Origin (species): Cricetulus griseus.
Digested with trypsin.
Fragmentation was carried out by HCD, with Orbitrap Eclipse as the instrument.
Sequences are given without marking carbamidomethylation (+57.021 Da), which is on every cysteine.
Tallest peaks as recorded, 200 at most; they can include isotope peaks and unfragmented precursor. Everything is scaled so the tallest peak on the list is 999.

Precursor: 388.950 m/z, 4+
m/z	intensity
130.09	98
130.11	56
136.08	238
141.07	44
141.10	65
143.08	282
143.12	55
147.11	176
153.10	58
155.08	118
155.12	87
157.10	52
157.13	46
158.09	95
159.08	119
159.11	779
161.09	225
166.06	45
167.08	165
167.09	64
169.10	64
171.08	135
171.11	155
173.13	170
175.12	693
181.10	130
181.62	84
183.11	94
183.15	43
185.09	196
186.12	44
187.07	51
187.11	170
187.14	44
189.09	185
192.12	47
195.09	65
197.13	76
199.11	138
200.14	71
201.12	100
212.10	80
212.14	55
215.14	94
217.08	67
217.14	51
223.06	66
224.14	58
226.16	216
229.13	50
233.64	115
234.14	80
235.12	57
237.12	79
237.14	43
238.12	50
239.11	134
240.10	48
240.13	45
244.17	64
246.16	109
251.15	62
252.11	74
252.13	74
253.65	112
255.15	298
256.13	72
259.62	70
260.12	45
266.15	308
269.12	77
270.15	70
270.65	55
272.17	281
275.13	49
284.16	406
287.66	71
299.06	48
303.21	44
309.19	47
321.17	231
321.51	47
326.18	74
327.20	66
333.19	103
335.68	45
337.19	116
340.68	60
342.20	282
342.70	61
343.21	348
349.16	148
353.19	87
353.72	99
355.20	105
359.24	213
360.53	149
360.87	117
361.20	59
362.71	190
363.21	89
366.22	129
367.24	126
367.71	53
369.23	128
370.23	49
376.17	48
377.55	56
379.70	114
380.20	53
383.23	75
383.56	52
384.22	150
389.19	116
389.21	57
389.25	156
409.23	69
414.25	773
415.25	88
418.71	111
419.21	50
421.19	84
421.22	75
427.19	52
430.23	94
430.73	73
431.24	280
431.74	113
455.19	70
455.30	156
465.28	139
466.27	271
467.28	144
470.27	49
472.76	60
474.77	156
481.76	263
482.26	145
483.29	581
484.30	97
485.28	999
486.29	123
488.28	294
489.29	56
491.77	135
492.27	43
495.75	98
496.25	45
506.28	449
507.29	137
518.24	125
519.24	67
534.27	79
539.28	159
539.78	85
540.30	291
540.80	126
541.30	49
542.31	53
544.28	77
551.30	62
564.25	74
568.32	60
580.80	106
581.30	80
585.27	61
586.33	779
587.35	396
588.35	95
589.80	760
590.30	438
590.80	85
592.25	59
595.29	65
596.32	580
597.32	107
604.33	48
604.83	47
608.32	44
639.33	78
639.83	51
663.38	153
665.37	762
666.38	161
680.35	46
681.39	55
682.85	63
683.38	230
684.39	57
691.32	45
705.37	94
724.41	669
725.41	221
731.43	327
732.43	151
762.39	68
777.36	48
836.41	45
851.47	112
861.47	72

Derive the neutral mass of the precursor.
It is 1551.771 Da, since (m/z − 1.00728) × 4 gives that value.

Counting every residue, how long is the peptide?
Peptide length = 14 residues.

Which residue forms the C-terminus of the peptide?
Arginine, written R.

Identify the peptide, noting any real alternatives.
{"STSVTDTHHVELAR": "very high, 99%"}

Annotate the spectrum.
175.12: y1
246.16: y2
359.24: y3
488.28: y4
587.35: y5
724.41: y6
362.71: y6++
861.47: y7
431.24: y7++
481.76: y8++
321.51: y8+++
539.28: y9++
589.80: y10++
639.33: y11++
682.85: y12++
189.09: b2
158.09: y1-NH3
229.13: y2-NH3
470.27: y4-H2O
472.76: y8-H2O++
580.80: y10-H2O++
171.08: b2-H2O
161.09: a2
376.17: internal THH
455.19: internal TDTH
363.21: y6++ 13C
431.74: y7++ 13C
482.26: y8++ 13C
489.29: y4 13C
539.78: y9++ 13C
581.30: y10-H2O++ 13C
588.35: y5 13C
590.30: y10++ 13C
590.80: y10++ 13C2
639.83: y11++ 13C
725.41: y6 13C
Apparently also in the isolation window: KAPSVPTAAAPR, 3+, precursor 389.23. Ions: b2 200.14, y2 272.17, y3 343.21, b4 384.22, y4 414.25, b5 483.29, y5 485.28, y6 586.33, b7 681.39, y7 683.38